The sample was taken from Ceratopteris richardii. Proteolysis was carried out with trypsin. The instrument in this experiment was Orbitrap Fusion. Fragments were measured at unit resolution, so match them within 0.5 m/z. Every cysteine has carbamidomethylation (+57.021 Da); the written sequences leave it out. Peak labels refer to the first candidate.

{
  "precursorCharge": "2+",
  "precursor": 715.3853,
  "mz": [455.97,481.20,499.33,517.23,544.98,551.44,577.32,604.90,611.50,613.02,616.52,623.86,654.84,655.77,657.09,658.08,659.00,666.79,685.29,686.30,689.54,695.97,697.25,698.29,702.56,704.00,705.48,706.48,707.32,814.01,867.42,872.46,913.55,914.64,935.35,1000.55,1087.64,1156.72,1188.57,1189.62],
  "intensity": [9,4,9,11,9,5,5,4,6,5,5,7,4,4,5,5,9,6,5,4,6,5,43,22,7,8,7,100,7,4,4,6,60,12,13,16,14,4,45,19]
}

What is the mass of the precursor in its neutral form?
Evaluating 2 × (m/z − 1.00728) gives 1428.756 Da.

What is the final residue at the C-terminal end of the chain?
It is arginine (R).

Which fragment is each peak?
913.55 = y9, 1087.64 = y11, 1188.57 = y12, 659.00 = y13^2, 517.23 = b5, 1156.72 = b12, 499.33 = b5-18, 867.42 = b9-18, 1000.55 = y10 or b10, 706.48 = prec-18^2, 914.64 = y9 M+1, 1189.62 = y12 M+1

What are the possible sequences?
IQTSSPSAIDGVVR
Estimated confidence: very strong, 99%

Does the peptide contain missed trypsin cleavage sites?
Zero missed sites.

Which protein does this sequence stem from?
Serine hydrolase domain-containing protein (KP509_03G007300, A0A8T2UZV2), residues 213 to 226.